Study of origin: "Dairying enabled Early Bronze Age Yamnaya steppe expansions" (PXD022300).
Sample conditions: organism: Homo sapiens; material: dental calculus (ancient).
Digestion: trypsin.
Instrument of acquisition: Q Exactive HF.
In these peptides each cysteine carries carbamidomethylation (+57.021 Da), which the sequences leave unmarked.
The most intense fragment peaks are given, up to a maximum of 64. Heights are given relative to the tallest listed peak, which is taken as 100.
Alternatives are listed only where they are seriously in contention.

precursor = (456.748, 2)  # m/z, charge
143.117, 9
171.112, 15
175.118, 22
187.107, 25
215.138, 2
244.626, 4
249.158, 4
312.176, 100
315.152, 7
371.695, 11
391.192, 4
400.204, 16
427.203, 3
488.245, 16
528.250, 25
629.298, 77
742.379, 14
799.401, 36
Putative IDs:
1. LGITTDHR | 99%
Modifications: none; Molecular formula: C38H65N13O13; Theoretical neutral mass: 911.4825 Da; Bonds covered: 7 of 7; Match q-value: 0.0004
Peak assignments: 143.12: a2; 171.11: b2; 175.12: y1; 215.14: internal IT; 312.18: y2; 315.15: y5 2+; 371.70: y6 2+; 400.20: y7 2+; 427.20: y3; 528.25: y4; 629.30: y5; 742.38: y6; 799.40: y7